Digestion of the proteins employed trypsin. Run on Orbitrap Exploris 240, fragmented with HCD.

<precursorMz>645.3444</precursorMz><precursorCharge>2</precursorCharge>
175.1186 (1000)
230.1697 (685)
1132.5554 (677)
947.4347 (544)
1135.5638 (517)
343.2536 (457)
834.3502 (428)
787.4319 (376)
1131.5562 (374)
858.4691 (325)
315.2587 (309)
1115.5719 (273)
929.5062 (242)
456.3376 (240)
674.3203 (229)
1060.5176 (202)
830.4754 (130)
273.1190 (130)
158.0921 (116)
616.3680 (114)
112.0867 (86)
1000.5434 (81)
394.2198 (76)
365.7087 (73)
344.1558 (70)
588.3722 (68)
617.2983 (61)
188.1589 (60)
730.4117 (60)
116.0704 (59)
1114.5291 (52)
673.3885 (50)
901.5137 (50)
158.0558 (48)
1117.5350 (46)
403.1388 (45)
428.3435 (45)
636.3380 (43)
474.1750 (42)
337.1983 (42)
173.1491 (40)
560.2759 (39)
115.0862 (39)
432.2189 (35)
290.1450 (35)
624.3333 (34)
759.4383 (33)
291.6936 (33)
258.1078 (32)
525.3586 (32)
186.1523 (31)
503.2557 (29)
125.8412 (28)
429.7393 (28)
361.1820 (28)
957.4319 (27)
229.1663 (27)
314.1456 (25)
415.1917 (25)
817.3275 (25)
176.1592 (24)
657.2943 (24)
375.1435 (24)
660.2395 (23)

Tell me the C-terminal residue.
That is arginine (R).

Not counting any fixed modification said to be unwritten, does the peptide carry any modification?
Yes, this peptide has a TMT 6/10/11-plex tag on the N-terminus and carbamidomethylation on C3.

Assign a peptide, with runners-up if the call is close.
[TMT6plex]-LLC[Carbamidomethyl]GGGAAADR
Confidence: 99%
Competing matches: none

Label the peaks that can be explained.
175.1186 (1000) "y1"
230.1697 (685) "intact tag"
1132.5554 (677) "unknown"
947.4347 (544) "y10"
1135.5638 (517) "unknown"
343.2536 (457) "b1"
834.3502 (428) "y9"
787.4319 (376) "b6"
1131.5562 (374) "unknown"
858.4691 (325) "b7"
315.2587 (309) "a1"
1115.5719 (273) "b10"
929.5062 (242) "b8"
456.3376 (240) "b2"
674.3203 (229) "y8"
1060.5176 (202) "unknown"
830.4754 (130) "a7"
273.1190 (130) "y2-NH3"
158.0921 (116) "y1-NH3"
616.3680 (114) "b3"
112.0867 (86) "Imm-R-NH3"
1000.5434 (81) "b9"
394.2198 (76) "unknown"
365.7087 (73) "unknown"
344.1558 (70) "y3-NH3"
588.3722 (68) "a3"
617.2983 (61) "y7"
188.1589 (60) "unknown"
730.4117 (60) "b5"
116.0704 (59) "unknown"
1114.5291 (52) "unknown"
673.3885 (50) "b4"
901.5137 (50) "a8"
158.0558 (48) "unknown"
1117.5350 (46) "unknown"
403.1388 (45) "unknown"
428.3435 (45) "a2"
636.3380 (43) "precursor-H2O++"
474.1750 (42) "unknown"
337.1983 (42) "unknown"
173.1491 (40) "unknown"
560.2759 (39) "y6"
115.0862 (39) "unknown"
432.2189 (35) "y4"
290.1450 (35) "y2"
624.3333 (34) "unknown"
759.4383 (33) "a6"
291.6936 (33) "unknown"
258.1078 (32) "internal-AAD"
525.3586 (32) "unknown"
186.1523 (31) "unknown"
503.2557 (29) "y5"
125.8412 (28) "unknown"
429.7393 (28) "unknown"
361.1820 (28) "y3"
957.4319 (27) "unknown"
229.1663 (27) "unknown"
314.1456 (25) "unknown"
415.1917 (25) "y4-NH3"
817.3275 (25) "y9-NH3"
176.1592 (24) "unknown"
657.2943 (24) "y8-NH3"
375.1435 (24) "unknown"
660.2395 (23) "unknown"

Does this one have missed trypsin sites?
The peptide contains none.

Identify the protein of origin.
Aldehyde dehydrogenase, mitochondrial (Aldh2, P47738), residues 386 to 396.

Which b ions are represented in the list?
b1, b2, b3, b4, b5, b6, b7, b8, b9 and b10.